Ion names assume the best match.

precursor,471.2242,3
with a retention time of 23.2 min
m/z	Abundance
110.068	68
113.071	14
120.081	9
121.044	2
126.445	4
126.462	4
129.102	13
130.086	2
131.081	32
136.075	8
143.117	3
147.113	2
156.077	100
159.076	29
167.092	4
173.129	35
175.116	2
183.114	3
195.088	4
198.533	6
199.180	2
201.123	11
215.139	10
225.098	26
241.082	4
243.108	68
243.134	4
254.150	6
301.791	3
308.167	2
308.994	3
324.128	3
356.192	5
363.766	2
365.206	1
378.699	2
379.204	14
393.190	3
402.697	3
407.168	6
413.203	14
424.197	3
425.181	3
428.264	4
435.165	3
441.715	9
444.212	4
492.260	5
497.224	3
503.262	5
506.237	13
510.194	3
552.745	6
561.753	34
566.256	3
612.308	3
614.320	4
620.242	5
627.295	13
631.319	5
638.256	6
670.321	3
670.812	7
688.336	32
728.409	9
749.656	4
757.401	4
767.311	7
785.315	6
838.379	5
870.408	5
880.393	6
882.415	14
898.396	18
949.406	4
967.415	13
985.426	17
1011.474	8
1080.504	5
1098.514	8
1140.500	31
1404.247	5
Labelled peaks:
156.08: y1 +H
243.11: y2 +S
356.19: y3 +I
503.26: y4 +F
631.32: y6 +GA
688.34: y7 +G
413.20: y8^2+ +H
882.42: y9 +G
441.72: y9^2+
1011.47: y10 +E
506.24: y10^2+
1140.50: y11 +E
627.30: y12^2+ +I
670.81: y13^2+ +S
159.08: b2 +AS
838.38: b9
225.10: y2-H2O
243.13: y4-H2O^2+
670.32: y7-H2O
497.22: y10-H2O^2+
561.75: y11-H2O^2+
254.15: b3-H2O
131.08: a2
167.09: internal-GH-CO
173.13: internal-SI-CO
183.11: internal-SI-H2O
195.09: internal-GH
201.12: internal-SI
324.13: internal-EGH
120.08: imm. F
Plausible peptides:
- ASIEEGHGGAFISH: firm, 99%
Chemical formula: C61H90N18O21 | Explained intensity: 61% | Cleavages seen: 13 of 13 | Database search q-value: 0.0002 | Neutral mass: 1410.651 Da | Stretches of unproven order: none

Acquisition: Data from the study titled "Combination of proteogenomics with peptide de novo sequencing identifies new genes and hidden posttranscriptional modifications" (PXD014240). The biological material was derived from Sordaria macrospora. Recorded for this sample: strain: R19027 (wild type); genotype: wild type; genome: PRJNA391581; material: mycelium; time: 7 days; medium: BMM liquid medium; method: trypsin digestion, pH 8. Proteins were cut into peptides with trypsin.